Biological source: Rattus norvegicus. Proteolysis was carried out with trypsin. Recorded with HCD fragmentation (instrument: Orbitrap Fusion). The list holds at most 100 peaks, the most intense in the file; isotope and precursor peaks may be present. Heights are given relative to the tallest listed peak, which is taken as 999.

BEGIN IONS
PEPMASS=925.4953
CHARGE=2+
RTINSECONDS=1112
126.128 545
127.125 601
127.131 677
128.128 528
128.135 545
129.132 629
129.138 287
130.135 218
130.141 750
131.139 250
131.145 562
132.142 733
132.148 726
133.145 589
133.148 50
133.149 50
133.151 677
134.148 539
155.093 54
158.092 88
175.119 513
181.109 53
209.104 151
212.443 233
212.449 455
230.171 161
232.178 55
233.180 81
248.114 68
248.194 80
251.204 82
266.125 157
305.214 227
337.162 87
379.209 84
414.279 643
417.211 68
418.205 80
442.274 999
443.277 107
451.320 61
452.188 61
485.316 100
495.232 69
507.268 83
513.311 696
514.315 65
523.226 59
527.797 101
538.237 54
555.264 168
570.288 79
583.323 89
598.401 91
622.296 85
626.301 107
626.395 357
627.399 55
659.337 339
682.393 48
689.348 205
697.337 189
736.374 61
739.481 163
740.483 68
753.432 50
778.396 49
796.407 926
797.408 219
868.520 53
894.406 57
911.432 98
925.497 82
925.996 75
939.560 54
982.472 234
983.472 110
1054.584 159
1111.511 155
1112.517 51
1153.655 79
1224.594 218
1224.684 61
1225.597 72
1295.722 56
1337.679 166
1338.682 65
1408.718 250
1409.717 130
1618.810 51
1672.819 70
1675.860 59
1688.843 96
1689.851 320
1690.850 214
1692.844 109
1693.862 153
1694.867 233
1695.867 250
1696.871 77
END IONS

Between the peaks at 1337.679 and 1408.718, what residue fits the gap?
Spacing 71.039 -> alanine (A), residue mass 71.037.

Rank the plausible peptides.
(+304.21)-HALLEADVAAHQDR
Certainty: 99%

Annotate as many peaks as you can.
| m/z | ion |
|---|---|
| 442.27 | b1 |
| 796.41 | y7 |
| 130.14 | reporter |
| 132.14 | reporter |
| 132.15 | reporter |
| 513.31 | b2 |
| 127.13 | reporter |
| 133.15 | reporter |
| 414.28 | a1 |
| 129.13 | reporter |
| 127.13 | reporter |
| 133.15 | reporter |
| 131.15 | reporter |
| 128.14 | reporter |
| 126.13 | reporter |
| 134.15 | reporter |
| 128.13 | reporter |
| 175.12 | y1 |
| 626.40 | b3 |
| 129.14 | reporter |
| 1408.72 | y13 |
| 131.14 | reporter |
| 982.47 | y9 |
| 305.21 | whole tag |
| 797.41 | y7+i |
| 1224.59 | y11 |
| 130.14 | reporter |
| 697.34 | y6 |
| 555.26 | y4 |
| 1337.68 | y12 |
| 739.48 | b4 |
| 1054.58 | b7 |
| 266.13 | internal HQ |
| 1111.51 | y10 |
| 209.10 | internal AH |
| 1409.72 | y13+i |
| 983.47 | y9+i |
| 626.30 | y5 |
| 443.28 | b1+i |
| 527.80 | b7(2+) |
| 485.32 | a2 |
| 911.43 | y8 |
| 598.40 | a3 |
| 158.09 | y1-NH3 |
| 337.16 | internal AHQ |
| 379.21 | internal VAAH |
| 925.50 | precursor(2+) |
| 418.21 | y3 |
| 1153.66 | b8 |
| 926.00 | precursor(2+)+i |
| 1225.60 | y11+i |
| 740.48 | b4+i |
| 514.32 | b2+i |
| 1338.68 | y12+i |
| 452.19 | internal AHQD |
| 1224.68 | b9 |
| 1675.86 | b13 |
| 894.41 | y8-NH3 |
| 1295.72 | b10 |
| 627.40 | b3+i |
| 538.24 | y4-NH3 |
| 939.56 | b6 |
| 868.52 | b5 |
| 181.11 | internal AH-CO |
| 1112.52 | y10+i |
| 133.15 | reporter |
| 133.15 | reporter |
| 778.40 | y7-H2O |

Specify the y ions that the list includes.
y1, y3, y4, y5, y6, y7, y8, y9, y10, y11, y12 and y13.